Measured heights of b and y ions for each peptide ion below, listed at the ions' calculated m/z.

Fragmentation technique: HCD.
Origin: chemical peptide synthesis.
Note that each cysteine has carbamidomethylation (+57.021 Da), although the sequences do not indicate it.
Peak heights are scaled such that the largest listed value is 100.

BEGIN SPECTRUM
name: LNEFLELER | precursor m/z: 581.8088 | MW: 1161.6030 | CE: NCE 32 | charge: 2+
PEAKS
m_z 175.119, h 21.9, id y1
m_z 228.134, h 59.5, id b2
m_z 304.162, h 11.0, id y2
m_z 330.190, h 2.0, id y5++
m_z 357.177, h 26.1, id b3
m_z 403.724, h 0.7, id y6++
m_z 417.246, h 29.7, id y3
m_z 504.245, h 4.7, id b4
m_z 525.267, h 0.2, id y8++
m_z 546.288, h 62.8, id y4
m_z 617.329, h 0.6, id b5
m_z 659.372, h 100.0, id y5
m_z 746.372, h 0.7, id b6
m_z 806.441, h 78.5, id y6
m_z 935.483, h 80.4, id y7
m_z 1049.526, h 32.3, id y8
END SPECTRUM

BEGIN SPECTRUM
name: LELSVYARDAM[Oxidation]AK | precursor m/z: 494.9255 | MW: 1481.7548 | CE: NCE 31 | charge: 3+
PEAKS
m_z 147.113, h 23.1, id y1
m_z 218.150, h 6.6, id y2
m_z 243.134, h 44.7, id b2
m_z 389.697, h 1.6, id y7++
m_z 436.222, h 5.3, id y4
m_z 443.250, h 1.5, id b4
m_z 471.229, h 9.3, id y8++
m_z 520.763, h 11.1, id y9++
m_z 551.249, h 2.0, id y5
m_z 564.279, h 48.6, id y10++
m_z 620.821, h 100.0, id y11++
m_z 685.343, h 41.7, id y12++
m_z 705.382, h 2.4, id b6
m_z 778.388, h 5.6, id y7
m_z 941.451, h 6.4, id y8
m_z 1127.551, h 2.5, id y10
END SPECTRUM

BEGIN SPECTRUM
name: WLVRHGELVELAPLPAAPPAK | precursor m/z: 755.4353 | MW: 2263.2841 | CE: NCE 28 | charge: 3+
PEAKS
m_z 147.113, h 3.1, id y1
m_z 300.171, h 1.8, id b2
m_z 315.203, h 1.9, id y3
m_z 326.195, h 17.1, id y7++
m_z 382.737, h 1.7, id y8++
m_z 412.255, h 37.9, id y4
m_z 431.263, h 9.3, id y9++
m_z 439.735, h 12.2, id b7++
m_z 466.782, h 3.3, id y10++
m_z 483.293, h 4.4, id y5
m_z 496.277, h 29.2, id b8++
m_z 545.811, h 21.4, id b9++
m_z 555.340, h 1.9, id b4
m_z 610.333, h 100.0, id b10++
m_z 651.382, h 51.2, id y7
m_z 666.875, h 54.4, id b11++
m_z 692.399, h 1.8, id b5
m_z 702.393, h 41.8, id b12++
m_z 750.920, h 2.3, id b13++
m_z 764.466, h 3.6, id y8
m_z 807.462, h 3.2, id b14++
m_z 861.519, h 81.7, id y9
m_z 878.463, h 4.2, id b7
m_z 932.556, h 17.0, id y10
m_z 991.547, h 5.8, id b8
m_z 1045.641, h 5.3, id y11
m_z 1090.616, h 4.3, id b9
m_z 1174.683, h 5.3, id y12
m_z 1219.658, h 4.9, id b10
END SPECTRUM

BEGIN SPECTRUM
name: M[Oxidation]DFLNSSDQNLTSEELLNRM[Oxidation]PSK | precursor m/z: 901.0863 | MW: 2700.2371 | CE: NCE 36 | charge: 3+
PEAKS
m_z 147.113, h 8.6, id y1
m_z 234.145, h 3.9, id y2
m_z 263.070, h 82.5, id b2
m_z 331.198, h 19.8, id y3
m_z 410.138, h 100.0, id b3
m_z 478.233, h 3.7, id y4
m_z 523.222, h 6.2, id b4
m_z 634.334, h 4.1, id y5
m_z 660.335, h 4.0, id y11++
m_z 710.859, h 2.7, id y12++
m_z 748.377, h 10.4, id y6
m_z 767.401, h 2.6, id y13++
m_z 861.461, h 7.5, id y7
m_z 888.451, h 3.7, id y15++
m_z 974.545, h 5.9, id y8
m_z 989.481, h 3.9, id y17++
m_z 1032.997, h 5.5, id y18++
m_z 1090.018, h 3.4, id y19++
m_z 1103.588, h 4.0, id y9
m_z 1232.630, h 6.1, id y10
m_z 1319.662, h 9.3, id y11
m_z 1420.710, h 9.2, id y12
END SPECTRUM

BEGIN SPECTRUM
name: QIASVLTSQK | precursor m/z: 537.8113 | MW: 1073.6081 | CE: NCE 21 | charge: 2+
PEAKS
m_z 147.113, h 6.3, id y1
m_z 242.150, h 40.4, id b2
m_z 275.171, h 2.3, id y2
m_z 313.187, h 6.7, id b3
m_z 362.203, h 21.6, id y3
m_z 381.721, h 7.8, id y7++
m_z 417.240, h 20.3, id y8++
m_z 463.251, h 47.1, id y4
m_z 576.335, h 100.0, id y5
m_z 675.404, h 30.5, id y6
m_z 762.436, h 48.3, id y7
m_z 833.473, h 97.4, id y8
END SPECTRUM

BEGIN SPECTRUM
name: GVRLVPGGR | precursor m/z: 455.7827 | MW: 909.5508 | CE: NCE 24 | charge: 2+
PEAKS
m_z 157.097, h 5.5, id b2
m_z 175.119, h 33.4, id y1
m_z 313.198, h 32.1, id b3
m_z 386.215, h 100.0, id y4
m_z 426.282, h 12.8, id b4
m_z 485.283, h 36.8, id y5
m_z 525.351, h 90.6, id b5
m_z 598.367, h 74.0, id y6
m_z 679.425, h 6.6, id b7
m_z 736.446, h 56.1, id b8
m_z 754.468, h 20.4, id y7
END SPECTRUM